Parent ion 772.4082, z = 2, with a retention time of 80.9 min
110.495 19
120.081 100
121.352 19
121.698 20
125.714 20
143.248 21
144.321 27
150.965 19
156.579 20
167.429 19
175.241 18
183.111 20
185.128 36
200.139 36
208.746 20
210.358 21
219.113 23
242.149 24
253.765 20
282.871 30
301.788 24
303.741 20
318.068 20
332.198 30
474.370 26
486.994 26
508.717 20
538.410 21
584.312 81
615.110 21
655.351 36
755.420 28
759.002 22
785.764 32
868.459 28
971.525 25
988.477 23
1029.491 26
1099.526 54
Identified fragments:
584.312 y5
655.351 y6 +A
868.459 y8 +NV
1099.526 y10 +AC(cam)
185.128 b2 +LA
332.198 b3 +F
120.081 imm F
Proposed peptides:
#1 LAFLAC(cam)NVAPTNPR - 0.90
Formula: C68H110N20O19S | Precursor error: +2.7 ppm | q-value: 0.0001 | Protein's organism: Sparus aurata | Neutral mass: 1542.802 Da

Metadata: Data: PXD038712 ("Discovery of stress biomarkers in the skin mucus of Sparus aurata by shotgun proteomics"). The sample was taken from Sparus aurata. Conditions of this sample: material: skin mucus; treatment: hypoxia. Digestion: trypsin. The measurements were made on Q Exactive.